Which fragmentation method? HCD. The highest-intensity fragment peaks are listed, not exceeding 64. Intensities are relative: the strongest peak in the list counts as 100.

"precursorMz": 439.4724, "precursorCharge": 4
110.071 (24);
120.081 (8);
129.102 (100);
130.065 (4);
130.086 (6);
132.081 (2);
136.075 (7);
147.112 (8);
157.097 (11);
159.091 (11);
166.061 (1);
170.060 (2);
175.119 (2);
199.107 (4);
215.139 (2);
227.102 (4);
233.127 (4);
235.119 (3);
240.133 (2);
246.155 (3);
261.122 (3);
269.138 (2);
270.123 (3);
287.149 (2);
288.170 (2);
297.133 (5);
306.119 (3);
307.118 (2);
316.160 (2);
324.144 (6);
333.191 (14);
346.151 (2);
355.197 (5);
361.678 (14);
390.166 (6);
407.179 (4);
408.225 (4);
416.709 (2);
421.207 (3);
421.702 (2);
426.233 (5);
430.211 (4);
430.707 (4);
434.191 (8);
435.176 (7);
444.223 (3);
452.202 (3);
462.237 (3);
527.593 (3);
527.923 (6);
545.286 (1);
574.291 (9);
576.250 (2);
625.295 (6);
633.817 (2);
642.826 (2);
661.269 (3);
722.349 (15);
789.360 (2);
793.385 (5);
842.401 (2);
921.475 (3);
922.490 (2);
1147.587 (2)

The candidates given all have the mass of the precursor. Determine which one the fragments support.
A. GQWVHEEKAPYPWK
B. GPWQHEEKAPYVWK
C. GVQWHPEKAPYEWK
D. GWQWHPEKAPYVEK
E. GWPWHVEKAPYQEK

C; GVQWHPEKAPYEWK. b and y ions matched in the spectrum: 5 for A, 2 for B, 11 for C, 1 for D and 1 for E.

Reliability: 99%
Assignments: y1 at 147.112, y2 at 333.191, y3 at 462.237, y4 at 625.295, y5 at 722.349, y5^2 at 361.678, y6 at 793.385, y7 at 921.475, y9^2 at 574.291, y10^2 at 642.826, b2 at 157.097, y1-17 at 130.086, y3-18 at 444.223, y10-18^2 at 633.817, a2 at 129.102, PE-28 internal at 199.107, PE internal at 227.102, PY-28 internal at 233.127, HP internal at 235.119, PY internal at 261.122, WH internal at 324.144, PEK internal at 355.197, PYE internal at 390.166, PEKA internal at 426.233, QWH internal at 452.202, imm H at 110.071, imm Y at 136.075, imm W at 159.091